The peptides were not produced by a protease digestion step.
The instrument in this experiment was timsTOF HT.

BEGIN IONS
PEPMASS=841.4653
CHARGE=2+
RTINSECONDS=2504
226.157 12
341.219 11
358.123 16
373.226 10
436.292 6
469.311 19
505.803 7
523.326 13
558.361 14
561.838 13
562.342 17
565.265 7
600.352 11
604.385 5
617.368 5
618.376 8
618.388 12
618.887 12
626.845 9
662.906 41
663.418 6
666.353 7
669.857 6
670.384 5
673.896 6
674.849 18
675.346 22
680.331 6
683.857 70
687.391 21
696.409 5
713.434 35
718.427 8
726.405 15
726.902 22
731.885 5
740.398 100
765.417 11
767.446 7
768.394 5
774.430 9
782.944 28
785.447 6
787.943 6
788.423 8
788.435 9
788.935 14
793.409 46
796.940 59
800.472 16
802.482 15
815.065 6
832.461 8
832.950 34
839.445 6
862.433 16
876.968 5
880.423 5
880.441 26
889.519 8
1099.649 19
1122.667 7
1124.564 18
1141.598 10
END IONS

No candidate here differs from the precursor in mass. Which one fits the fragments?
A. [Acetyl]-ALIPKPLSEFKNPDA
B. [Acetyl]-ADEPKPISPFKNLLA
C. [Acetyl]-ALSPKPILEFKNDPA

Answer: B ([Acetyl]-ADEPKPISPFKNLLA).

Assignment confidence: very high
Annotated peaks: 226.157 (int. PK), 341.219 (int. NLL), 358.123 (b3), 373.226 (int. PFK), 436.292 (int. PKPI), 469.311 (int. KNLL), 523.326 (int. PKPIS), 558.361 (y5), 565.265 (b5-H2O), 600.352 (int. PFKNL), 662.906 (y12 2+), 674.849 (b12-H2O 2+), 675.346 (b12-NH3 2+), 680.331 (b6), 683.857 (b12 2+), 713.434 (int. PFKNLL), 718.427 (y13-H2O 2+), 731.885 (b13-NH3 2+), 740.398 (b13 2+), 765.417 (a7), 785.447 (y7-NH3), 787.943 (b14-H2O 2+), 788.423 (b14-NH3 2+), 793.409 (b7), 796.940 (b14 2+), 802.482 (y7), 832.461 (precursor-H2O 2+), 832.950 (precursor-NH3 2+), 862.433 (b8-H2O), 880.441 (b8), 889.519 (y8), 1099.649 (y10), 1124.564 (b10)